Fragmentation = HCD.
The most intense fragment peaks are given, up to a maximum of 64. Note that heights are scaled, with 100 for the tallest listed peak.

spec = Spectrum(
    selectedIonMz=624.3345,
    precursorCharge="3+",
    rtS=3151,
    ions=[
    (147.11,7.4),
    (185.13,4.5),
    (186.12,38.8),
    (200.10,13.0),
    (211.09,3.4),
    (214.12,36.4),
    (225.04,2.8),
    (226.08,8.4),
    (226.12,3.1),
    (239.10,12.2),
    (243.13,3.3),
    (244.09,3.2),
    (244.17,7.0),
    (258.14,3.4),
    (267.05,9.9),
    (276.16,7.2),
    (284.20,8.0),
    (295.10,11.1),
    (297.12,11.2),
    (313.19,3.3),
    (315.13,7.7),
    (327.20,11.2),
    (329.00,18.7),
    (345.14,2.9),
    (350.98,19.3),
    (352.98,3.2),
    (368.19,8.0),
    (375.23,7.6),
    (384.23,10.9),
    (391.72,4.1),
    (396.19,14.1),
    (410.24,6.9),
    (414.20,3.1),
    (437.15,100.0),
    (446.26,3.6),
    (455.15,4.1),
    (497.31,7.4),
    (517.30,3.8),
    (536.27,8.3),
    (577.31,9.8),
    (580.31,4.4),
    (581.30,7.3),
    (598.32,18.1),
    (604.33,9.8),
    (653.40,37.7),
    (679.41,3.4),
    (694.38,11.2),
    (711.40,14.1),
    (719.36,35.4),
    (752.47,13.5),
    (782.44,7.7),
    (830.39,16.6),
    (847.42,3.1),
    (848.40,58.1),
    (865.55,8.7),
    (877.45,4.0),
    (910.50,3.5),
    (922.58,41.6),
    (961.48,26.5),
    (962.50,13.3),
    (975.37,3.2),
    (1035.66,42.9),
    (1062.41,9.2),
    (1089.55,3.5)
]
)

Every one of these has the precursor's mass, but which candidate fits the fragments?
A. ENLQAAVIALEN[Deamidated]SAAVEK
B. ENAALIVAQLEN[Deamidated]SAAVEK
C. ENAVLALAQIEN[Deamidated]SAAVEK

C.

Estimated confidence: confident
Ion assignments: 147.11 y1, 226.08 b2-H2O, 244.09 b2, 258.14 y2-H2O, 276.16 y2, 284.20 int. AVL, 297.12 b3-H2O, 313.19 int. LAQ, 315.13 b3, 345.14 int. N[Deamidated]SAA, 375.23 y3, 384.23 int. ALAQ, 396.19 b4-H2O, 414.20 b4, 446.26 y4, 517.30 y5, 536.27 y10-H2O++, 580.31 b6-H2O, 581.30 b6-NH3, 598.32 b6, 604.33 y6, 694.38 b7-NH3, 711.40 b7, 719.36 y7, 782.44 b8, 830.39 y8-H2O, 848.40 y8, 910.50 b9, 961.48 y9, 1089.55 y10